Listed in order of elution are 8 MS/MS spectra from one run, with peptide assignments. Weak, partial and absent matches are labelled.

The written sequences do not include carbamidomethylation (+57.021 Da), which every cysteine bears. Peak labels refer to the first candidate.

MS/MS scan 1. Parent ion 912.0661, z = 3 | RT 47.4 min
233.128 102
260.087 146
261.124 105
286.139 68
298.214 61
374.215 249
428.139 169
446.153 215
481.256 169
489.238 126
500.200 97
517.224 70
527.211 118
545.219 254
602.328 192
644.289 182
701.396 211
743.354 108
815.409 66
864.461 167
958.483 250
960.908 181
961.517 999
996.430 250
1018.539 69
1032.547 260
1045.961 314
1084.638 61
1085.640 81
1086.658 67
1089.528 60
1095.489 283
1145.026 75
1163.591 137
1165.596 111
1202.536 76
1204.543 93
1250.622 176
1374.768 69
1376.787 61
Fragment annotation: 961.517 -> y8; 1045.961 -> y19^2; 1095.489 -> y20^2; 1032.547 -> y9; 545.219 -> b6; 996.430 -> y18^2; 374.215 -> y3; 446.153 -> b5; 701.396 -> y6; 602.328 -> y5; 644.289 -> b7; 960.908 -> y17^2; 1250.622 -> y11; 481.256 -> y8^2; 428.139 -> b5-H2O; 864.461 -> y7; 260.087 -> b3; 1163.591 -> y10; 489.238 -> y4; 527.211 -> b6-H2O; 743.354 -> b8; 261.124 -> internal PY; 233.128 -> internal PY-CO; 1202.536 -> y22^2; 1145.026 -> y21^2; 517.224 -> a6; 286.139 -> internal ADV; 298.214 -> internal VVV
Possible identities:
1. SGDADVVVAGGCENMSMAPYVLDQAR with a sodium ion in place of a proton (+21.982 Da) (unlocalised)	0.90
Protein's organism: Anaerostipes caccae

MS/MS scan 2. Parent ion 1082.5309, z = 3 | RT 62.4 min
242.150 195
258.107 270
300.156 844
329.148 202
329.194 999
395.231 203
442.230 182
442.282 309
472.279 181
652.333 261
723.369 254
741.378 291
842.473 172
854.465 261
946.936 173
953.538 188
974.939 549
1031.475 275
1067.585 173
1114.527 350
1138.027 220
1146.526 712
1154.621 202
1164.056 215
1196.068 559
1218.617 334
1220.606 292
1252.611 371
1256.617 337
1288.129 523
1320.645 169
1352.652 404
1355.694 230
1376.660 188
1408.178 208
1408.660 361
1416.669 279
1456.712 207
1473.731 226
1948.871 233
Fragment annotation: 329.194 -> y3; 300.156 -> b3; 1146.526 -> y22^2; 1196.068 -> y23^2; 974.939 -> y19^2; 1288.129 -> y25^2; 1352.652 -> y26^2; 1252.611 -> y24^2; 1114.527 -> y22-CH4SO^2; 1218.617 -> y12; 442.282 -> y4; 1220.606 -> y24-CH4SO^2; 741.378 -> b7; 1416.669 -> y27^2; 1031.475 -> y20^2; 258.107 -> internal QE; 854.465 -> b8; 652.333 -> b6-H2O; 723.369 -> b7-H2O; 1948.871 -> y19; 1355.694 -> y13; 1138.027 -> y22-NH3^2; 1164.056 -> y23-CH4SO^2; 1408.178 -> y27-NH3^2; 1456.712 -> y14; 395.231 -> b4-H2O; 329.148 -> internal QEA; 1154.621 -> y12-CH4SO; 242.150 -> internal IQ; 953.538 -> b9; 442.230 -> internal IQEA; 1067.585 -> y11-CH4SO; 842.473 -> y8; 1320.645 -> y26-CH4SO^2
Possible identities:
1. EGIIQEALVETIGCSGMTHSAAM(+15.99)ASEILPGR picked at isotope +1	0.99
Protein's organism: Anaerostipes caccae | Residues whose order the peaks leave open: E1-I3, E10-T11, G13-M17, S20-M23, A24-I27, P29-R31

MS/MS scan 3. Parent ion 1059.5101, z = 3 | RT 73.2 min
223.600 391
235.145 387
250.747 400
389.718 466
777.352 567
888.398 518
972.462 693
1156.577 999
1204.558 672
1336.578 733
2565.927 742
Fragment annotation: 1156.577 -> b11; 972.462 -> b9; 1204.558 -> y11; 777.352 -> y7
Possible identities:
1. LREGGCLADIAPTLIEMMGLEQPEDMTGK picked at isotope +1	0.55
2. LREGGCLADIAPTLIEMMGLEQ(+0.98)PEDMTGK	0.05
The 1 Da shift has two readings: isotope or deamidation.

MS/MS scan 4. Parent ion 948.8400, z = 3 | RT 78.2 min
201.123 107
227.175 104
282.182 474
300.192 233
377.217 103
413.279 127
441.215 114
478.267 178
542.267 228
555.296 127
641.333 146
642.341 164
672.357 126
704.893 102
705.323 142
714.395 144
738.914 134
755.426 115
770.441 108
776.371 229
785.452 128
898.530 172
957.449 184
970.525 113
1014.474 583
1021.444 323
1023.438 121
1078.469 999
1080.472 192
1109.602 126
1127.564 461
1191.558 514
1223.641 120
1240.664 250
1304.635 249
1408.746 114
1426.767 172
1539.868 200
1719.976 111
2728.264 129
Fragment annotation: 1078.469 -> y10; 1014.474 -> y10-CH4SO; 1191.558 -> y11; 282.182 -> b3-H2O; 1021.444 -> y9; 1304.635 -> y12; 300.192 -> b3; 776.371 -> y6; 542.267 -> y4; 1539.868 -> b14; 957.449 -> y9-CH4SO; 478.267 -> y4-CH4SO; 1426.767 -> b13; 642.341 -> b6; 641.333 -> y5-CH4SO; 705.323 -> y5; 413.279 -> b4; 755.426 -> b7; 1408.746 -> b13-H2O; 441.215 -> y3; 770.441 -> b14^2; 201.123 -> b2; 227.175 -> internal LL; 377.217 -> y3-CH4SO; 704.893 -> b13-H2O^2
Possible identities:
1. ISVINN(+0.98)LLDKVDTLIIGGGMAYTFM(+15.99)K picked at isotope +1	0.60
2. ISVIN(+0.98)NLLDKVDTLIIGGGMAYTFM(+15.99)K picked at isotope +1	0.30
Protein's organism: Anaerostipes caccae

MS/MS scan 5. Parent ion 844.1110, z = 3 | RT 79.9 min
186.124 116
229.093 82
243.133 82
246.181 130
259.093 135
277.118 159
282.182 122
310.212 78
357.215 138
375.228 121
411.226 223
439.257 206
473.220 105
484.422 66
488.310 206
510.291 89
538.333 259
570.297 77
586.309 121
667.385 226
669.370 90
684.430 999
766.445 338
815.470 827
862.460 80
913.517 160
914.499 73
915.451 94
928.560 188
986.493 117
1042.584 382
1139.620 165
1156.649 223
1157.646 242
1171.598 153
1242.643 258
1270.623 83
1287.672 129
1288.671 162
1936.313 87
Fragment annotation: 684.430 -> y6; 815.470 -> y7; 1042.584 -> y9; 766.445 -> b8; 538.333 -> b6; 1242.643 -> b12; 1157.646 -> y10 M+1; 667.385 -> b7; 1156.649 -> y10; 411.226 -> internal PALE; 439.257 -> internal PVLE; 488.310 -> y4; 928.560 -> y8; 1139.620 -> y10-NH3; 1288.671 -> y11 M+1; 913.517 -> b9; 277.118 -> internal FE; 1171.598 -> b11; 357.215 -> y3-H2O; 259.093 -> internal EE; 246.181 -> y2; 1287.672 -> y11; 282.182 -> internal PAL; 375.228 -> y3; 586.309 -> b11^2; 186.124 -> internal GK; 473.220 -> internal MNNI; 510.291 -> internal PALEV; 243.133 -> internal LE; 229.093 -> internal NN; 310.212 -> internal PVL
Possible identities:
1. AGKPALEVFEEAMNNIMPVLEVK picked at isotope +1	0.99
Protein's organism: Anaerostipes caccae | Residues whose order the peaks leave open: A1-L6, P18-V19, V22-K23

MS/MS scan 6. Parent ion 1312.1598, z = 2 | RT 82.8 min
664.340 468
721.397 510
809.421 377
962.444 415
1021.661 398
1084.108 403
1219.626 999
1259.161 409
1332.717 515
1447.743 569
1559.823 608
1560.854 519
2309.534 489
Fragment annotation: 1219.626 -> y12; 1559.823 -> y15; 1332.717 -> y13; 721.397 -> y7
Possible identities:
1. VSMPGMMDTILNLGLNDVAVEGFAK picked at isotope +1	0.55

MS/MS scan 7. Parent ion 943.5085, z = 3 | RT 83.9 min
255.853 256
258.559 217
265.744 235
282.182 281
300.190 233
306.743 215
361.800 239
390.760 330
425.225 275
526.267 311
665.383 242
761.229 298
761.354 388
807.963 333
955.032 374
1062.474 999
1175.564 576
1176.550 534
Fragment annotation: 1062.474 -> y10; 1175.564 -> y11; 526.267 -> y4; 282.182 -> b3-H2O; 425.225 -> y3; 300.190 -> b3
Possible identities:
1. ISVIN(+0.98)NLLDKVDTLIIGGGMAYTFMK picked at isotope +1	0.30
2. ISVINN(+0.98)LLDKVDTLIIGGGMAYTFMK picked at isotope +1	0.25

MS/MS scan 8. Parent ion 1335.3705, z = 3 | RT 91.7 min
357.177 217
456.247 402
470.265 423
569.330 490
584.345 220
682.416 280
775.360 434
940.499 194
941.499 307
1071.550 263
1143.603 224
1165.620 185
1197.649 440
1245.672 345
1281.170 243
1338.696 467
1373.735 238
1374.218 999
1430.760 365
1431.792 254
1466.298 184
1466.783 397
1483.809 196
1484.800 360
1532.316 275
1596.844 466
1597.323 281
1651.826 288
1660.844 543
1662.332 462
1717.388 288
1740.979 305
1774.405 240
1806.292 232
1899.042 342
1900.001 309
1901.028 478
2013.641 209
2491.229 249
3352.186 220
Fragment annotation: 1374.218 -> y28^2; 1660.844 -> y33^2; 569.330 -> b6; 1338.696 -> y27^2; 456.247 -> b5; 1466.783 -> y14-H2O; 1430.760 -> y29^2; 1484.800 -> y14; 1245.672 -> y25^2; 1900.001 -> y19; 941.499 -> y19-H2O^2; 1717.388 -> y34^2; 1651.826 -> y33-H2O^2; 682.416 -> b7; 1071.550 -> b10; 1281.170 -> y26^2; 1143.603 -> y23^2; 357.177 -> internal DVAA; 940.499 -> b9; 1466.298 -> y30^2
Possible identities:
1. VDVAALIEEMAIADAGFATTISASGLGTKPVLIAGN(+0.98)EEQK picked at isotope +2	0.70
2. VDVAALIEEMAIADAGFATTISASGLGTKPVLIAGNEEQ(+0.98)K picked at isotope +2	0.20
Protein's organism: Anaerostipes caccae

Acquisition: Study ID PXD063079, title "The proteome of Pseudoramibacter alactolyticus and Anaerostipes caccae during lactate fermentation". Organisms in this study: Anaerostipes caccae and Pseudoramibacter alactolyticus. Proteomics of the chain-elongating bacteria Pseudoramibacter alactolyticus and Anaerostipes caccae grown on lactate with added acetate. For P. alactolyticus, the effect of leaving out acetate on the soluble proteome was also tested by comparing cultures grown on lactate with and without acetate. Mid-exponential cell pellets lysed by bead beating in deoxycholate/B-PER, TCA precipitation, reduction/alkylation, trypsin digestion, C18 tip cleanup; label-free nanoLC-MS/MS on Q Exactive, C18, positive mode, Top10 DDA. The proteins had been digested by trypsin. Spectra were recorded on Q Exactive using HCD fragmentation.